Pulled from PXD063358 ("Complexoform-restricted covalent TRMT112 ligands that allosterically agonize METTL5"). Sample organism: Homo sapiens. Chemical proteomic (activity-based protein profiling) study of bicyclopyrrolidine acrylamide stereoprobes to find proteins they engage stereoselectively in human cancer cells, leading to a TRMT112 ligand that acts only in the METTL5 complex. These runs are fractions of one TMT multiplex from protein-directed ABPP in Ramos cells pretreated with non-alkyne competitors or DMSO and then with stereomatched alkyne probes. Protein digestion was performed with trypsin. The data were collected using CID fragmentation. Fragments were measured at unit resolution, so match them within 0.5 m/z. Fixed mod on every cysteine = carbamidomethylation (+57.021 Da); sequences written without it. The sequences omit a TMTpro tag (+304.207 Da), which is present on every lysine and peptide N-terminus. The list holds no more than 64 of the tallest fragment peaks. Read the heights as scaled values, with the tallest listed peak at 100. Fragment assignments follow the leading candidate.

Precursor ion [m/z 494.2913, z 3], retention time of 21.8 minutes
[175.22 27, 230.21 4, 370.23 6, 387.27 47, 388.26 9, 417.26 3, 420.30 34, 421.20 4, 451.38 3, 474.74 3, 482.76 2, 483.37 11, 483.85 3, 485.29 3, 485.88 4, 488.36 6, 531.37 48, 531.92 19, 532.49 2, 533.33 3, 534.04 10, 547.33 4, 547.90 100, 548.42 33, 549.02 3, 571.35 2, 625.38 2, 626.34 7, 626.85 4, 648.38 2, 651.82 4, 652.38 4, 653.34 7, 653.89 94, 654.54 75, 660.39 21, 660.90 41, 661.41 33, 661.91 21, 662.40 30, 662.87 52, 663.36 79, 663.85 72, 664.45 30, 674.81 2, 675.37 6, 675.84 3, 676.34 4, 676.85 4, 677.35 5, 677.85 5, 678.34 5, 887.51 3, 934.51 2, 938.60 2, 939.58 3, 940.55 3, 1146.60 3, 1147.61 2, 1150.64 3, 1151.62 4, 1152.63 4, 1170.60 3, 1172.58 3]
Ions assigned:
- y1, 175.22
- y3-NH3, 370.23
- y3, 387.27
- y3 13C, 388.26
- b1, 420.30
- b1 13C, 421.20
- b3++, 483.37
- y6++, 531.37
- b2, 533.33
- b4++, 547.90
- b6++, 653.89
First choice: DLKEPDR
Assignment confidence: 95%
Modified residues: only the fixed ones
Molecular formula: C52[13C]14H111N13[15N]4O20
Monoisotopic mass: 1479.8542 Da
Precursor error: -1.5 ppm
Share of listed intensity explained: 37%
Protein: Squalene monooxygenase (SQLE, Q14534)
Residues: 155-161
Neutral mass: 1479.852 Da